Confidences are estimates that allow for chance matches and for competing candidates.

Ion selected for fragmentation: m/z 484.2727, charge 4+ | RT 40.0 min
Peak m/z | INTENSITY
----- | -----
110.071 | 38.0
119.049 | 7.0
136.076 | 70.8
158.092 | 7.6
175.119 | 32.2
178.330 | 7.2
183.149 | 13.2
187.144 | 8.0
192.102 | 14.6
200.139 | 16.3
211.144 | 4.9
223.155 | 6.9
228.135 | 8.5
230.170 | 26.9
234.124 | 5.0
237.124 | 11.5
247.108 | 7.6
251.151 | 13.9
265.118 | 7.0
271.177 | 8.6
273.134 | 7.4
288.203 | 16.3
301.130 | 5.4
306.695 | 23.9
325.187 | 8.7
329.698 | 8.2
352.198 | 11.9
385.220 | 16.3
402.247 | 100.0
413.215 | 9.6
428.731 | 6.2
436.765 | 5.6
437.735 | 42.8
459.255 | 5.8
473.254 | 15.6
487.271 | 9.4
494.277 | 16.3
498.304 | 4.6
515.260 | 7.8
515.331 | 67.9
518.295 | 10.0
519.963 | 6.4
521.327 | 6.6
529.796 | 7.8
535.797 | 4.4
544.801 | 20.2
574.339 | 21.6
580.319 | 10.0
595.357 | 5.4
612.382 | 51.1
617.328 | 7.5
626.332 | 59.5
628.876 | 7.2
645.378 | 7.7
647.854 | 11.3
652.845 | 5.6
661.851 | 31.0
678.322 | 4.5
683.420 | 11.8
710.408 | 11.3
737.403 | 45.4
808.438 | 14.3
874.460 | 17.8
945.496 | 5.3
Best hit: YTLHYK[TMT6plex]TDAPLNIR (confident)
Mods: a TMT 6/10/11-plex tag on K6 | Monoisotopic mass: 1933.0624 Da | Error: -0.4 ppm | Taxon: Homo sapiens | Residues whose order the peaks leave open: Y1-T2, L3-H4, T7-D8
Labelled peaks: 110.07 imm. H, 136.08 imm. Y, 158.09 y1-NH3, 175.12 y1, 183.15 int. PL-CO, 200.14 int. LN-CO, 211.14 int. PL, 223.16 int. LH-CO, 228.14 int. LN, 230.17 cleaved tag, 237.12 a2, 247.11 b2-H2O, 251.15 int. LH, 265.12 b2, 271.18 y2-NH3, 273.13 int. HY-CO, 288.20 y2, 301.13 int. HY, 306.70 y5 2+, 325.19 int. PLN, 352.20 int. TLH, 385.22 y3-NH3, 402.25 y3, 498.30 y4-NH3, 515.26 b4, 515.33 y4, 518.30 b6 2+, 521.33 int. YK[TMT6plex], 574.34 int. K[TMT6plex]TD, 595.36 y5-NH3, 612.38 y5, 617.33 b8-H2O 2+, 626.33 b8 2+, 628.88 y9 2+, 645.38 int. K[TMT6plex]TDA, 652.85 b9-H2O 2+, 661.85 b9 2+, 678.32 b5, 683.42 y6, 710.41 y10 2+, 737.40 int. YK[TMT6plex]TD

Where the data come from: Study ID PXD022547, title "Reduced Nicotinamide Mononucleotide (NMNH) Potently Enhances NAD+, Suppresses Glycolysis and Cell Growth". The analysed material came from Homo sapiens. Conditions of this sample: material: cultured cells. For digestion, trypsin was used. The peptide ions were fragmented by HCD; the mass spectrometer was Orbitrap Fusion Lumos.